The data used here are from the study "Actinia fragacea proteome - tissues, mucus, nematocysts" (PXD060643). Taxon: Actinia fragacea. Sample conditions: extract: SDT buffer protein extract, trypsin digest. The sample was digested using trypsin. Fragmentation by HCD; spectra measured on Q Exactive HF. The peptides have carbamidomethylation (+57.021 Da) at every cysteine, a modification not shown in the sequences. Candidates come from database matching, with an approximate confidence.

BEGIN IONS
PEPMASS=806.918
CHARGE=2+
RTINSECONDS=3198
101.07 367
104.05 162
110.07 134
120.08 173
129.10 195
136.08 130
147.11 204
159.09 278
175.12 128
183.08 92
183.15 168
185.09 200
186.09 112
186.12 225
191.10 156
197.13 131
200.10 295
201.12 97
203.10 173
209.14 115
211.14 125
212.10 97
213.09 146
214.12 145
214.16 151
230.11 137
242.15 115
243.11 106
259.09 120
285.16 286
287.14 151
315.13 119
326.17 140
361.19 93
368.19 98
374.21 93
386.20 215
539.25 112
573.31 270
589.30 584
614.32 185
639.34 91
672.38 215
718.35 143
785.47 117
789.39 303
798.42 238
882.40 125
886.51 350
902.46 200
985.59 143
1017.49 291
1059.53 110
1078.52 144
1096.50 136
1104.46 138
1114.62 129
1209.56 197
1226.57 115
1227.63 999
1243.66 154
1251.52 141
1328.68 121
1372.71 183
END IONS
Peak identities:
m/z 147.11: y1
m/z 589.30: y5
m/z 718.35: y6
m/z 789.39: y7
m/z 902.46: y8
m/z 1017.49: y9
m/z 1227.63: y11
m/z 614.32: y11++
m/z 1328.68: y12
m/z 285.16: b3
m/z 386.20: b4
m/z 368.19: b4-H2O
m/z 129.10: a2
m/z 287.14: int GQT
m/z 326.17: int PID
m/z 639.34: int PIDLAE
m/z 101.07: immonium Q
m/z 104.05: immonium M
Top candidate: VGQTPIDLAEPDMVK
Certainty: 0.99
PTMs: none | Monoisotopic mass: 1611.8178 Da | Explained intensity: 40% | Bonds covered: 8 of 14 | Protein match: Protein phosphatase 1 regulatory subunit 12B (LOC116303719, A0A6P8IQ19) | Protein positions: 270-284
Likely interfering peptide: QLEEEVTLVGNNLR, 2+, precursor 807.43. Ions: y1 175.12, b2 242.15, y5 573.31, y6 672.38, y7 785.47, y8 886.51, y9 985.59, y10 1114.62, y11 1243.66, y12 1372.71